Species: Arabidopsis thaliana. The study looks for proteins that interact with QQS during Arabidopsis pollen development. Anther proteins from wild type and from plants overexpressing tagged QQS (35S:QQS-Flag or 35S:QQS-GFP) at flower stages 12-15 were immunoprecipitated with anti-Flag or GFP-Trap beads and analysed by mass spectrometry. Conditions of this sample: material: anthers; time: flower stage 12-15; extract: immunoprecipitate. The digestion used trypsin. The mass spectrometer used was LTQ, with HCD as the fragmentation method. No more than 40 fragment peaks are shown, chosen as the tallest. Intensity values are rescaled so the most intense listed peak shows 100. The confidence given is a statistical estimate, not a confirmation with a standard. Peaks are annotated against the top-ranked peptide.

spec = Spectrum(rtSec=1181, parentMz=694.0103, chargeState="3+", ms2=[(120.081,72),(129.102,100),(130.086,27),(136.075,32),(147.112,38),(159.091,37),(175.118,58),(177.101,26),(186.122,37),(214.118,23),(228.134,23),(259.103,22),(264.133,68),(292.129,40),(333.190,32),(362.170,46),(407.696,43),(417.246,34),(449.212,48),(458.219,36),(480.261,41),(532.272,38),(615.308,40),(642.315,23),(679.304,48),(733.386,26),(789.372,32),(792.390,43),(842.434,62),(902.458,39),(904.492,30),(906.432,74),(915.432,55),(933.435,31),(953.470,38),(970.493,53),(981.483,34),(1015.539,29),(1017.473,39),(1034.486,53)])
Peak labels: 175.118 [y1 +R], 417.246 [y3 +IE], 532.272 [y4 +D], 679.304 [y5 +M(ox)], 792.390 [y6 +L], 906.432 [y7 +N], 1034.486 [y8 +Q], 292.129 [b2 +(cam)-SF], 933.435 [b8], 615.308 [y5-CH4SO], 842.434 [y7-CH4SO], 970.493 [y8-CH4SO], 1017.473 [y8-NH3], 407.696 [b7-H2O++], 915.432 [b8-H2O], 458.219 [b8-H2O++], 264.133 [a2], 228.134 [int NL], 120.081 [imm. F]
Likeliest peptide: (cam)-SFKPNNSTIQNLM(ox)DIER (confidence 0.55) / another sequence or form (confidence 0.45)